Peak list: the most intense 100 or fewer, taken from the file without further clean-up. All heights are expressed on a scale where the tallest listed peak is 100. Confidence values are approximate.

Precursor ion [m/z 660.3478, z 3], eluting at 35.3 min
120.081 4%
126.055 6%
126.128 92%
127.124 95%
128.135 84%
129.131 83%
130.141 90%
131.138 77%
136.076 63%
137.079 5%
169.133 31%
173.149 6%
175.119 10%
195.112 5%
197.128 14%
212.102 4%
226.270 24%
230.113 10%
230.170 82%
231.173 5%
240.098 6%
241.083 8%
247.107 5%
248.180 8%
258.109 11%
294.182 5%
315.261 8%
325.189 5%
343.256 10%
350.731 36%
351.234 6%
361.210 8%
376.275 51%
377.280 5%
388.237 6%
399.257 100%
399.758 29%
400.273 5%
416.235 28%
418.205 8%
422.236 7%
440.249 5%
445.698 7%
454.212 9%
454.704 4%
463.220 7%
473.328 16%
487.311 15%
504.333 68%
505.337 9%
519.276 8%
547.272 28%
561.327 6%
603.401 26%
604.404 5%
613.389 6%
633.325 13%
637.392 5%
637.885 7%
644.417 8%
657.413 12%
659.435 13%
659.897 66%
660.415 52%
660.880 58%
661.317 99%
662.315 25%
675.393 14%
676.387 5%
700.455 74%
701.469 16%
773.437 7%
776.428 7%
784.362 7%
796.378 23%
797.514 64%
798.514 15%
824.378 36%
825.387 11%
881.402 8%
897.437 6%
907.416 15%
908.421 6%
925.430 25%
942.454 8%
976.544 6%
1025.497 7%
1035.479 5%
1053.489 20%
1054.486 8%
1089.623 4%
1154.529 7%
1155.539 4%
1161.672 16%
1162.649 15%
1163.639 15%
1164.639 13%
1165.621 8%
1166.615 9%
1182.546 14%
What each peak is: [(376.275, "y1"), (504.333, "y2"), (603.401, "y3"), (700.455, "y4"), (350.731, "y4++"), (797.514, "y5"), (399.257, "y5++"), (416.235, "b2"), (547.272, "b3"), (824.378, "b5"), (925.430, "b6"), (1053.489, "b7"), (487.311, "y2-NH3"), (907.416, "b6-H2O"), (1035.479, "b7-H2O"), (388.237, "a2"), (519.276, "a3"), (897.437, "a6"), (1025.497, "a7"), (169.133, "int(PV-CO)"), (195.112, "int(PP)"), (197.128, "int(PV)"), (212.102, "int(TQ-H2O)"), (230.113, "int(TQ)"), (240.098, "int(QE-H2O)"), (258.109, "int(QE)"), (294.182, "int(PPV)"), (325.189, "int(PVQ)"), (422.236, "int(PPVQ)"), (136.076, "imm(Y)"), (230.170, "tag ion"), (126.128, "tag reporter"), (127.124, "tag reporter"), (128.135, "tag reporter"), (129.131, "tag reporter"), (130.141, "tag reporter"), (131.138, "tag reporter"), (137.079, "imm(Y) isotope"), (231.173, "tag ion isotope"), (351.234, "y4++ isotope"), (377.280, "y1 isotope"), (399.758, "y5++ isotope"), (505.337, "y2 isotope"), (604.404, "y3 isotope"), (798.514, "y5 isotope"), (825.387, "b5 isotope"), (908.421, "b6-H2O isotope"), (1054.486, "b7 isotope")]
Candidates:
1) [TMT6plex]-GEMNYTQEPPVQK[TMT6plex], 0.99
PTMs: a TMT 6/10/11-plex tag on the N-terminus and a TMT 6/10/11-plex tag on K13
Calculated monoisotopic mass: 1978.0236 Da
Mass error: -1.0 ppm
Matched intensity: 67%
Backbone bonds with an ion: 10 of 12
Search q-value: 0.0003

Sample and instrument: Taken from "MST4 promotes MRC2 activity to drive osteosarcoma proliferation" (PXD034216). The sample was prepared from Homo sapiens. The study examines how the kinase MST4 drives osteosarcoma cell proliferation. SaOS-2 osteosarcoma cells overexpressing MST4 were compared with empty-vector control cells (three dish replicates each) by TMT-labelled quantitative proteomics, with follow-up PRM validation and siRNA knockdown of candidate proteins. Conditions of this sample: strain: SaOS-2; material: osteosarcoma cells; tmt mix: MST4 overexpression and empty vector control, three replicates each. For digestion, trypsin was used. The instrument was Orbitrap Fusion, and the fragmentation method was HCD.